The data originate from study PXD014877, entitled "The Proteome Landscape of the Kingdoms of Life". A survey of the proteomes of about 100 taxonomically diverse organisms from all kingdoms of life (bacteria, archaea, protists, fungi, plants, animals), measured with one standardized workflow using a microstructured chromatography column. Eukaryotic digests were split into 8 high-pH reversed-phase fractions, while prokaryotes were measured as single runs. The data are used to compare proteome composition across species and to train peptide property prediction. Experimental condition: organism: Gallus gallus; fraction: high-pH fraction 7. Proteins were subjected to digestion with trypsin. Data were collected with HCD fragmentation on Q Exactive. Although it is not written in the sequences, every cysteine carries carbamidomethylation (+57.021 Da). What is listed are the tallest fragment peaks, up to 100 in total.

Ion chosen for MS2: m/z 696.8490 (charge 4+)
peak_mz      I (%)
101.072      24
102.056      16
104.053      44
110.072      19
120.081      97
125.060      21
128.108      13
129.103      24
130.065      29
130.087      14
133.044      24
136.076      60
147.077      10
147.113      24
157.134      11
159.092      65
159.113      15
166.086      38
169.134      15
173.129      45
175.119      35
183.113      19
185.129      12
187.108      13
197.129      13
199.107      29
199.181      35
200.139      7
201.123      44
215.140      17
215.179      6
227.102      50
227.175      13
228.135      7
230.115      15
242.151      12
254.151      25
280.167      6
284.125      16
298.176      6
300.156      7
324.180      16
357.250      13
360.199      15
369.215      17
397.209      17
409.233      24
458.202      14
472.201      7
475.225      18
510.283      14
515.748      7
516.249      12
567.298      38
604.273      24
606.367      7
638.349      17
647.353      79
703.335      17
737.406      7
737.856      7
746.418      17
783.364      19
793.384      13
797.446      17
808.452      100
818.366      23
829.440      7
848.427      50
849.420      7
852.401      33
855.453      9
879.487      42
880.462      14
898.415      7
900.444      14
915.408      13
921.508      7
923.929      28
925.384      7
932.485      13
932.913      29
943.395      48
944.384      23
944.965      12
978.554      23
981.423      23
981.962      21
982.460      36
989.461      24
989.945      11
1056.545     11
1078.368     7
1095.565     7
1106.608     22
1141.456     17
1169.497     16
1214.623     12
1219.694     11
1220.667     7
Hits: {"VTATHGDTCPEPEGLLQVALQGTPHR": "99%"}
Mods: only the fixed ones | Elemental formula: C118H190N36O40S | Theoretical neutral mass: 2783.3661 Da | Precursor mass error: +0.3 ppm | Share of listed intensity explained: 32% | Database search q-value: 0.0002 | Species: Gallus gallus | Observed mass: 2783.367 Da
Assignments: 175.119: y1+, 409.233: y3+, 510.283: y4+, 808.452: y7+, 879.487: y8+, 978.554: y9+, 1106.608: y10+, 1219.694: y11+, 921.508: y17++, 201.123: b2+, 567.298: b6+, 783.364: b8+, 943.395: b9+, 472.201: b9++, 1169.497: b11+, 183.113: b2-H2O+, 254.151: b3-H2O+, 925.384: b9-H2O+, 173.129: a2+, 915.408: a9+, 284.125: internal PEG, 300.156: internal EGL, 397.209: internal PEGL, 101.072: immonium Q, 102.056: immonium E, 110.072: immonium H, 133.044: immonium C(cam)